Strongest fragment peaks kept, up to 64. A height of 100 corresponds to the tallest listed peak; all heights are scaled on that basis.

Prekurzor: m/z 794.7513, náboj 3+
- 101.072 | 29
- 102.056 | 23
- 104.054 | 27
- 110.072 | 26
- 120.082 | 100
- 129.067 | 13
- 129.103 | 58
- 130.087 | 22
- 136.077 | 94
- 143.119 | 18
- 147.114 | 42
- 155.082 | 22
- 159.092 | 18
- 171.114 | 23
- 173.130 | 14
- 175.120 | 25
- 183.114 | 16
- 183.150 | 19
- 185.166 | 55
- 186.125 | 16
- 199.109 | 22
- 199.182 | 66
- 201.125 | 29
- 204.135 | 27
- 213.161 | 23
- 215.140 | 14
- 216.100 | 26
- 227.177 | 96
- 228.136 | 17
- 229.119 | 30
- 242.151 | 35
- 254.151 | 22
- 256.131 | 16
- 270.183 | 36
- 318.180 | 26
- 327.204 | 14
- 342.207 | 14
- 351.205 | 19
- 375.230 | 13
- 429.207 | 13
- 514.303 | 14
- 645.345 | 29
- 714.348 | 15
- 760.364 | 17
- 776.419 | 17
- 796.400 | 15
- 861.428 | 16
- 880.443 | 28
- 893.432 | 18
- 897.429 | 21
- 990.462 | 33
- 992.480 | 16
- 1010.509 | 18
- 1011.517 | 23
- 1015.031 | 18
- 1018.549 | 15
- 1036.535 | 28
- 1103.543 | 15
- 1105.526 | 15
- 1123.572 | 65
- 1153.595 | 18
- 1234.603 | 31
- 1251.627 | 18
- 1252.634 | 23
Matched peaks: 175.120 is y1 +R, 514.303 is y4 +PLE, 645.345 is y5 +M, 760.364 is y6 +D, 897.429 is y7 +H, 1010.509 is y8 +I, 1123.572 is y9 +I, 1252.634 is y10 +E, 861.428 is y14²⁺, 213.161 is b2 +LV, 270.183 is b3 +G, 992.480 is y8-H2O, 1234.603 is y10-H2O, 185.166 is a2, 101.072 is immonium Q, 102.056 is immonium E, 104.054 is immonium M, 110.072 is immonium H, 136.077 is immonium Y
Best match: LVGLYDNLNQEIIHDMPLER, probability 0.90
Modifications: none
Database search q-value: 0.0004
Neutral mass: 2381.232 Da
Order not shown by the fragments: L1-V2, L4-D6, N7-Q10, P17-E19

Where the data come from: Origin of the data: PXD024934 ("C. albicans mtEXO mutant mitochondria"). The biological source of the sample is Candida albicans. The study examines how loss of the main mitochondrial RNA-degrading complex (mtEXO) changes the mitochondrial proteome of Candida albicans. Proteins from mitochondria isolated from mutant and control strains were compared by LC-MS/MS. Cleavage enzyme: trypsin. Spectra from LTQ Orbitrap Elite, fragmentation method HCD.